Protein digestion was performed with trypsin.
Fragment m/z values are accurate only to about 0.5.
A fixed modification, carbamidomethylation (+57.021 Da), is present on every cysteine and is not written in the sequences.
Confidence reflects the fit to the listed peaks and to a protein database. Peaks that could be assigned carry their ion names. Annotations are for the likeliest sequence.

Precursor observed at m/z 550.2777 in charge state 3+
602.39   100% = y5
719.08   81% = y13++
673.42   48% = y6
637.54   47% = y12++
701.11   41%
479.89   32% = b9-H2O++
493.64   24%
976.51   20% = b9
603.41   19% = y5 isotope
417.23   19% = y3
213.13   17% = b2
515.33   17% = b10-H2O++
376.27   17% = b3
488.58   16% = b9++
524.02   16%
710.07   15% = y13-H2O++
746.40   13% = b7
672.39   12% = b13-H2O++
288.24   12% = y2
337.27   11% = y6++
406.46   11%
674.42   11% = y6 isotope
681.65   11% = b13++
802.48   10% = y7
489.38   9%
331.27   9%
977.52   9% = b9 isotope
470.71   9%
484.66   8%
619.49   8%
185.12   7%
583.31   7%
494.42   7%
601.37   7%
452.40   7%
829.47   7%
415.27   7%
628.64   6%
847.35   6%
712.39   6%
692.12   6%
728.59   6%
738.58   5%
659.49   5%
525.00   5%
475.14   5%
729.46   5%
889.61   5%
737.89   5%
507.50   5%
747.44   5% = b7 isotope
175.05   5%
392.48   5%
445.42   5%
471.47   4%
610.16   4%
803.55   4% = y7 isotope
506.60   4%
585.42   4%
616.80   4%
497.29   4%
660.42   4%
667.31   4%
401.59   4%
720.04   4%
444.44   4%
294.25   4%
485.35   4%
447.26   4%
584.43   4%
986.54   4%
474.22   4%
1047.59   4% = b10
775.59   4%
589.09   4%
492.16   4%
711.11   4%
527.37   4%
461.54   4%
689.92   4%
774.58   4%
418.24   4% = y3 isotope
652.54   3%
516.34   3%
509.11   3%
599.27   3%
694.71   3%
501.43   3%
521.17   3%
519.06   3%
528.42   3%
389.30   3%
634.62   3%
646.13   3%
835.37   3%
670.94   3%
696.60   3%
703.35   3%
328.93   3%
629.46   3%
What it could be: {"VLYPADSTEAGQELR": 0.99}
Mods: none
Formula: C71H113N19O26
Calculated monoisotopic mass: 1647.8104 Da
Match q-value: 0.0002
Order not shown by the fragments: V1-L2, P4-S7, G11-Q12, L14-R15